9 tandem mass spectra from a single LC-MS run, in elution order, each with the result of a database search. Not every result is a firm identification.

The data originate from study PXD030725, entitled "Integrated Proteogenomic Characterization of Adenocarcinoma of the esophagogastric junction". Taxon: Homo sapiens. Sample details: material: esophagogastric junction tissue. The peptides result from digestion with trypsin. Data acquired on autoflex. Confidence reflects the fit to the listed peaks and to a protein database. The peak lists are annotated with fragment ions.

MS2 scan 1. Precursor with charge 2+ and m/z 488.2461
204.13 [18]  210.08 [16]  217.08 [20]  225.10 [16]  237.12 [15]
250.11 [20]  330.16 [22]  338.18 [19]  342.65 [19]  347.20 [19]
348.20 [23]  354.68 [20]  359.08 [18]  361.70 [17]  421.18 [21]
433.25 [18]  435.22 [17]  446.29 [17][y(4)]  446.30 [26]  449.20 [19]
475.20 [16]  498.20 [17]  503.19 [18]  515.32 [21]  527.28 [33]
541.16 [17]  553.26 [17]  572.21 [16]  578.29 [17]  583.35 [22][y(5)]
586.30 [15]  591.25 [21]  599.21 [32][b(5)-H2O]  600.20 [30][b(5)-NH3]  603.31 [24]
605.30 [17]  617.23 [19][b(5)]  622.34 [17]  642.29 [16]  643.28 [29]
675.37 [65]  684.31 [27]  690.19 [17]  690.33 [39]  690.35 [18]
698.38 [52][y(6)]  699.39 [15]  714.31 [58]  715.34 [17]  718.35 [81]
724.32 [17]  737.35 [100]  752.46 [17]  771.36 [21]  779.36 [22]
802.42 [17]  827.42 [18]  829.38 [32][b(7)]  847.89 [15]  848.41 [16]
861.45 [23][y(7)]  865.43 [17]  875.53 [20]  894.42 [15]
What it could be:
- NYDHSLVK	0.90
Molecular formula: C43H66N12O14
Cleavages seen: 6 of 7
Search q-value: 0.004
Protein's organism: Homo sapiens
Measured neutral mass: 974.478 Da

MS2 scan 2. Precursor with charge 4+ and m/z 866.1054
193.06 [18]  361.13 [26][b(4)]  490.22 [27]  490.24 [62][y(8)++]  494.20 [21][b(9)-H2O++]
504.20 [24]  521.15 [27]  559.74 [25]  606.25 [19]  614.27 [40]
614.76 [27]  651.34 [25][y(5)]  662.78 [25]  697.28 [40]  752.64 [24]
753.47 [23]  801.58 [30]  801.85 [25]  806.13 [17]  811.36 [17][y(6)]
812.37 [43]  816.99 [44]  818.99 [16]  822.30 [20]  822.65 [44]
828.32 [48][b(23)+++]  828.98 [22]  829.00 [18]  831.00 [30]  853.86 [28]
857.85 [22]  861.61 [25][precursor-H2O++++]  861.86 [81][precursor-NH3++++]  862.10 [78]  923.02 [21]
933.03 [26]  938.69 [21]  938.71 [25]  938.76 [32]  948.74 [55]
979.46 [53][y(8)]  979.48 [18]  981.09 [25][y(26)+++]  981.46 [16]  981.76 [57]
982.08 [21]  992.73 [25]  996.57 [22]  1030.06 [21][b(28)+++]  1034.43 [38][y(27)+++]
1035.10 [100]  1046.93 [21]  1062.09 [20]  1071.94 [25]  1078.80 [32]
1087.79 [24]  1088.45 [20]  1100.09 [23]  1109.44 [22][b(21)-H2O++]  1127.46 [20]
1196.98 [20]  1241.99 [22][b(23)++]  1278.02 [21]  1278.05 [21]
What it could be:
- SDGTC[+57.0215]VC[+57.0215]KPGFGGPNC[+57.0215]EHGAFSC[+57.0215]PAC[+57.0215]YNQVK	0.60
Measured neutral mass: 3460.392 Da

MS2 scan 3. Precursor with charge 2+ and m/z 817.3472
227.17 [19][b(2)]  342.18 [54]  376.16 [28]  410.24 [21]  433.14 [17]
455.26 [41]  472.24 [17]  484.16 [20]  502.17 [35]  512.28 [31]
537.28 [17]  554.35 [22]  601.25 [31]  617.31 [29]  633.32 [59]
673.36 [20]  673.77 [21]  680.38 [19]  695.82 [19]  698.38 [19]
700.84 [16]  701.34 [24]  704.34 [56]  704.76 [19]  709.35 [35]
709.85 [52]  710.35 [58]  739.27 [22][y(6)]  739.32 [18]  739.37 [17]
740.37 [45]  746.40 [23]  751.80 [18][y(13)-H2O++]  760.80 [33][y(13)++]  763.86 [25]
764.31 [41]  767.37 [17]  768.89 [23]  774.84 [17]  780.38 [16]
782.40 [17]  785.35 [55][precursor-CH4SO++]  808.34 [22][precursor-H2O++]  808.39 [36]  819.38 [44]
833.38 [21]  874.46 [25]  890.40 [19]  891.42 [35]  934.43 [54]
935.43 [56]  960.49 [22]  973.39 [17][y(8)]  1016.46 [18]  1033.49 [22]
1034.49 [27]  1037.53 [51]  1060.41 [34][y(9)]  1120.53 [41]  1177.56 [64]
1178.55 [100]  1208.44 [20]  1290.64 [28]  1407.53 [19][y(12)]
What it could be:
- LLAEM[+15.9949]SSFC[+57.0215]GDMEK	0.90
Molecular formula: C67H108N16O25S3
Cleavages seen: 5 of 13
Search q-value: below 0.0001
Protein's organism: Homo sapiens
Measured neutral mass: 1632.680 Da

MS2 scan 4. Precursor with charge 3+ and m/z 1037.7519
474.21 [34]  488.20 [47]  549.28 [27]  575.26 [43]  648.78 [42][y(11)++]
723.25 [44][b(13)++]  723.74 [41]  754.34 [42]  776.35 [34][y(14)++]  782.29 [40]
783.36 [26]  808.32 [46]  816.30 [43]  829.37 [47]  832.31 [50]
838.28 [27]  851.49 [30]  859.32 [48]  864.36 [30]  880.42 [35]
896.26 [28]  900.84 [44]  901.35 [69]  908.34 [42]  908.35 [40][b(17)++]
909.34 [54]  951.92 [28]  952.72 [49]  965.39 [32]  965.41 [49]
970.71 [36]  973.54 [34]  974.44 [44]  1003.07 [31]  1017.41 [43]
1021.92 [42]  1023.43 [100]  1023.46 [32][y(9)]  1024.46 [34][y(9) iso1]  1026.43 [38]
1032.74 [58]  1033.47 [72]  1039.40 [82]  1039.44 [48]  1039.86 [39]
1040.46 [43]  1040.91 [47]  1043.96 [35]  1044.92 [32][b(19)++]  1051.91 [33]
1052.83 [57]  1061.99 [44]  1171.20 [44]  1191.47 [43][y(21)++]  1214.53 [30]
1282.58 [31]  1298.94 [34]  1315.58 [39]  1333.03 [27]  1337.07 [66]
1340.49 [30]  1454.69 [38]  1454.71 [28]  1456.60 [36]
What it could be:
- NSGWGNNDC[+57.0215]SHSEDVGVIC[+57.0215]SDASDMELR	0.60
Measured neutral mass: 3110.234 Da

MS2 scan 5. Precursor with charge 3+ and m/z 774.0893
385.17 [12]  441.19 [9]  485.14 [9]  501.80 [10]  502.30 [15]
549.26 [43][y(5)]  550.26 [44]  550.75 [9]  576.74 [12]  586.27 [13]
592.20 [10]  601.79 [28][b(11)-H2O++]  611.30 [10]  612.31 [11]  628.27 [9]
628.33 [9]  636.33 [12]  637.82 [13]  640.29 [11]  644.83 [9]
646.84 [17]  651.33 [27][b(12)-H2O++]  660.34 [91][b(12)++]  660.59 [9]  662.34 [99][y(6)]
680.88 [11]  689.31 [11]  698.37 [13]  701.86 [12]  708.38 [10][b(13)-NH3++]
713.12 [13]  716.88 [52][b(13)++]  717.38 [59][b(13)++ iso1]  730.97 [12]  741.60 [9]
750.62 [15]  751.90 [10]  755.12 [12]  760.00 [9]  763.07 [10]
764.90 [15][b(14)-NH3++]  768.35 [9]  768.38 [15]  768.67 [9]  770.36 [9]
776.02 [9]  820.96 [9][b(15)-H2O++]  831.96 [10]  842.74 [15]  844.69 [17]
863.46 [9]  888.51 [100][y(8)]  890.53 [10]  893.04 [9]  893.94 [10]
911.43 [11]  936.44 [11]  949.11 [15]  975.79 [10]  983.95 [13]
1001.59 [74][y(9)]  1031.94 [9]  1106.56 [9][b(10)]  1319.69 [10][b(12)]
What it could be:
- GQVVLHEQQSNVILLLDTTGR	0.90
Molecular formula: C100H170N30O33
Cleavages seen: 5 of 20
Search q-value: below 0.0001
Protein's organism: Homo sapiens
Measured neutral mass: 2319.246 Da

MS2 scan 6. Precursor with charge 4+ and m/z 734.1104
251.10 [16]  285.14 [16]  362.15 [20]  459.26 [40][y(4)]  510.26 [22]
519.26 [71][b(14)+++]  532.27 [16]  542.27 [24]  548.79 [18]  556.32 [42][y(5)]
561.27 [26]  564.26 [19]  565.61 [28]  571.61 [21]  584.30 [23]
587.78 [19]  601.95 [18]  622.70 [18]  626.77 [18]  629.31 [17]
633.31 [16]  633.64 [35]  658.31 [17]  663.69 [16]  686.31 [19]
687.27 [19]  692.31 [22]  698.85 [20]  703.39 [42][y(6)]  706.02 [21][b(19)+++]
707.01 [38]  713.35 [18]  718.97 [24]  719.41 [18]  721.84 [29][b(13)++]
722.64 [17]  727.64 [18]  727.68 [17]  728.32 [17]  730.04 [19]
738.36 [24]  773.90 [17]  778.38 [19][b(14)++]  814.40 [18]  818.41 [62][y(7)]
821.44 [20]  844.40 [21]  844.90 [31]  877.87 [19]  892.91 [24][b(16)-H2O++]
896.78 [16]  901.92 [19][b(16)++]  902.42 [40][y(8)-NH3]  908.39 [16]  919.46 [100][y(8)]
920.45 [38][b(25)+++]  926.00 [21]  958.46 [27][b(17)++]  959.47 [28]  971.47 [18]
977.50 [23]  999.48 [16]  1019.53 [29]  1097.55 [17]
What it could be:
- TEHSPFHEHVLGALC[+57.0215]SLVTDFPQGVR	0.90
Molecular formula: C130H197N37O39S
Cleavages seen: 10 of 25
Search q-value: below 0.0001
Protein's organism: Homo sapiens
Measured neutral mass: 2932.412 Da

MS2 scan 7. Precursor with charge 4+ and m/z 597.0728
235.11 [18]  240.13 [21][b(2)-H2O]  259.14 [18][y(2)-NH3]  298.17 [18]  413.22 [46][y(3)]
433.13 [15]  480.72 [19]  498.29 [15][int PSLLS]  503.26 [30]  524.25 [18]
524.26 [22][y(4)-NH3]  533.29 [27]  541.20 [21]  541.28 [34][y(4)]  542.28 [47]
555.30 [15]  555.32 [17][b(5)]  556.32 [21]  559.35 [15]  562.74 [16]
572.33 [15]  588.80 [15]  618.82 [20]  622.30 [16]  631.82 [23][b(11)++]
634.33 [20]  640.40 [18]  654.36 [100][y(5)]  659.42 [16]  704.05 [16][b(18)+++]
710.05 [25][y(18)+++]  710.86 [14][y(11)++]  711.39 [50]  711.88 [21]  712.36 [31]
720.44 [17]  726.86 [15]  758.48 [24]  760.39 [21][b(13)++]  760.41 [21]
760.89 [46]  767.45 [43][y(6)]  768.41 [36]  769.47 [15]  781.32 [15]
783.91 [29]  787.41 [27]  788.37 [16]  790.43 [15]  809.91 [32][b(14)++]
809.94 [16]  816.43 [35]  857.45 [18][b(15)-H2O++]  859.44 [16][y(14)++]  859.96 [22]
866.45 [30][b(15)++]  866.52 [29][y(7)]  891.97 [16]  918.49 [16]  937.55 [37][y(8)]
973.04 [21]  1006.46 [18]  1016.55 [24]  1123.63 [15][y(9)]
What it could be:
- KEPSLLSPLHC[+57.0215]WAVLLQHTR	0.99
Molecular formula: C108H173N31O28S
Cleavages seen: 12 of 19
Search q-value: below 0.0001
Protein's organism: Homo sapiens
Measured neutral mass: 2384.262 Da

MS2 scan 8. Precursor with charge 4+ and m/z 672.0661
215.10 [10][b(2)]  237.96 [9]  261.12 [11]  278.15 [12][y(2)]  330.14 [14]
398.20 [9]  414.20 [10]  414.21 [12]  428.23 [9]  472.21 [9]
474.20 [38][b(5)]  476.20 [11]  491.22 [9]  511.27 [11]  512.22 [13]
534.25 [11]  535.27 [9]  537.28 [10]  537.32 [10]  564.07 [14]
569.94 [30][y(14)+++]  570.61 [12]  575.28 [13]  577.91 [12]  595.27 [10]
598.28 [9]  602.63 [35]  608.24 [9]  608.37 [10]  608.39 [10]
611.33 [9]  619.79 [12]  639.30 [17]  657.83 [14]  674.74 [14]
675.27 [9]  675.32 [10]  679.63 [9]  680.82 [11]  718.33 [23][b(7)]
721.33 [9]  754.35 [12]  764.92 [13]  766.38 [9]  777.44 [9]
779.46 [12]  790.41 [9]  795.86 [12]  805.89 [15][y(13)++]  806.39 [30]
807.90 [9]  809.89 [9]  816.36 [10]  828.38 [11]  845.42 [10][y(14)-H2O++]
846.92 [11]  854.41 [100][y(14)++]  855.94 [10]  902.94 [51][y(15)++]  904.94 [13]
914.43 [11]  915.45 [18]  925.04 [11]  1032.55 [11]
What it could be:
- DVMAGLMYPPPLYDAHELWHAMK	0.90
Molecular formula: C124H181N29O32S3
Cleavages seen: 7 of 22
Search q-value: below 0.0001
Protein's organism: Homo sapiens
Measured neutral mass: 2684.235 Da

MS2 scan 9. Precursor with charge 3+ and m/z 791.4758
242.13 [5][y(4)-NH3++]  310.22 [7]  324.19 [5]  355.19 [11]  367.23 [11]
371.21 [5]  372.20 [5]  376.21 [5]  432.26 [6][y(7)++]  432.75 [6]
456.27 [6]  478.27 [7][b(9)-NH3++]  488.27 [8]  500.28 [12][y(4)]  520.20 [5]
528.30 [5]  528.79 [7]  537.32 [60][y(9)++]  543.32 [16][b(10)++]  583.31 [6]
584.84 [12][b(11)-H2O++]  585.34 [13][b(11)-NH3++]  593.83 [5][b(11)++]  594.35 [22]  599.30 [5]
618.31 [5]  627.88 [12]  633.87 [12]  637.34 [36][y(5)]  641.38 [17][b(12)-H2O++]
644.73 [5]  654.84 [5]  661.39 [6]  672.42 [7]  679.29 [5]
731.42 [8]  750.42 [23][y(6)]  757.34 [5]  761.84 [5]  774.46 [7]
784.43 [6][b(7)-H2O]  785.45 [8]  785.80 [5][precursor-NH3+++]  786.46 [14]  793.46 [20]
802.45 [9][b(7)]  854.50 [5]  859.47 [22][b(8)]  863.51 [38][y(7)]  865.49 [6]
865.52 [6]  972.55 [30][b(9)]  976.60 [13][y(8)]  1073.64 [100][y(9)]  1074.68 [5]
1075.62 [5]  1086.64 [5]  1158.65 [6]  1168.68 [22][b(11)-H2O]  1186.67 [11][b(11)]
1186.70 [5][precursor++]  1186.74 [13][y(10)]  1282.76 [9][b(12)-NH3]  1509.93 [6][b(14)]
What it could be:
- KWTTTALGLLTIPIIIHPIDR	0.99
Molecular formula: C112H186N28O28
Cleavages seen: 11 of 20
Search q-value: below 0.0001
Protein's organism: Homo sapiens
Measured neutral mass: 2371.406 Da